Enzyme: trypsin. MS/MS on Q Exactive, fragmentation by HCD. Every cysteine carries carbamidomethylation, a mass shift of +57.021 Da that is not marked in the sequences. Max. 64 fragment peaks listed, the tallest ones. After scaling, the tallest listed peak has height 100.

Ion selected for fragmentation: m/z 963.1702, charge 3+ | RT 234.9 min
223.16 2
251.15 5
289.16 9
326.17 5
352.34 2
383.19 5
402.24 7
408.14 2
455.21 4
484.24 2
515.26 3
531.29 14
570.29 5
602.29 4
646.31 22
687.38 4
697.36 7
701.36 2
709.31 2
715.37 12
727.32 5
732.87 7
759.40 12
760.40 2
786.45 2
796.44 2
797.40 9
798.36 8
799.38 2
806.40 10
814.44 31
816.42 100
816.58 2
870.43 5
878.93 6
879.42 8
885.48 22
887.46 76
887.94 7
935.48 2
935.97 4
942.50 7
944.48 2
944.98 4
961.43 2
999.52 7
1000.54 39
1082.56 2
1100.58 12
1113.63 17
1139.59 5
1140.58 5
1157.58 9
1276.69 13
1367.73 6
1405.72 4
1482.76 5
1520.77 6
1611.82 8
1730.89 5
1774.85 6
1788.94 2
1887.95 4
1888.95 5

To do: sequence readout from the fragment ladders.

Neutral mass 2886.489 Da (precursor m/z 963.1702, 3+).

Stepping through the y ions from the C-terminus, beginning from water plus a proton (19.018):
y2 289.16: +270.14 = a mass that would fit N + R
y3 402.24: +113.08 = L/I
y4 531.29: +129.05 = E
y5 646.31: +115.02 = D
y6 759.40: +113.09 = L/I
y7 816.42: +57.02 = G
y8 887.46: +71.04 = A
y9 1000.54: +113.08 = L/I
y10 1113.63: +113.09 = L/I
y11 1276.69: +163.06 = Y
y12 1405.72: +129.03 = E
y13 1520.77: +115.05 = D
MH+ - last y ion: 1366.73 = an open gap

b ions: N-terminus first, starting mass one proton (1.007):
b2 251.15: +250.14 = a mass that would fit H + L/I
b4 515.26: +264.11 = a mass that would fit T + Y
b5 602.29: +87.03 = S
b6 715.37: +113.08 = L/I
b7 814.44: +99.07 = V
b8 885.48: +71.04 = A
b9 942.50: +57.02 = G
b10 999.52: +57.02 = G
b11 1100.58: +101.06 = T
b(n) 1367.73: +267.15 = an open gap
b(n) 1482.76: +115.03 = D
b(n) 1611.82: +129.06 = E
b(n) 1887.95: +276.13 = a mass that would fit E + F, or L/I + Y

Together the steps give <gap 250.14><gap 264.11>SLVAGGT<gap 267.15>DEYLLAGLDEL<gap 270.14>, with each open stretch written as its mass. Read L as L or I.

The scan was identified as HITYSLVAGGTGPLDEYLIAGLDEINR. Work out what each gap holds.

HI weighs 250.143, for the gap of 250.14.
TY weighs 264.111, for the gap of 264.11.
GPL weighs 267.158, for the gap of 267.15.
NR weighs 270.144, for the gap of 270.14.
Whole peptide: calculated 2886.476 Da, measured 2886.489.

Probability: 0.99
Assigned peaks: a2 (223.16) | b2 (251.15) | y2 (289.16) | internal PLD (326.17) | internal GPLD (383.19) | y3 (402.24) | internal DEY (408.14) | internal PLDE (455.21) | b4 (515.26) | y4 (531.29) | b12-H2O++ (570.29) | b5 (602.29) | y5 (646.31) | b6-H2O (697.36) | b6 (715.37) | b15-H2O++ (732.87) | y6 (759.40) | a7 (786.45) | b7-H2O (796.44) | b16-H2O++ (797.40) | b16++ (806.40) | b7 (814.44) | y7 (816.42) | y8-NH3 (870.43) | b17-H2O++ (878.93) | b8 (885.48) | y8 (887.46) | b17++ (887.94) | b18-H2O++ (935.48) | y17-H2O++ (935.97) | b9 (942.50) | b18++ (944.48) | y17++ (944.98) | b10 (999.52) | y9 (1000.54) | b11-H2O (1082.56) | b11 (1100.58) | y10 (1113.63) | b12-H2O (1139.59) | b12-H2O 13C (1140.58) | b12 (1157.58) | y11 (1276.69) | b14 (1367.73) | y12 (1405.72) | b15 (1482.76) | y13 (1520.77) | b16 (1611.82) | y15 (1730.89) | b17 (1774.85) | b18 (1887.95) | y17 (1888.95)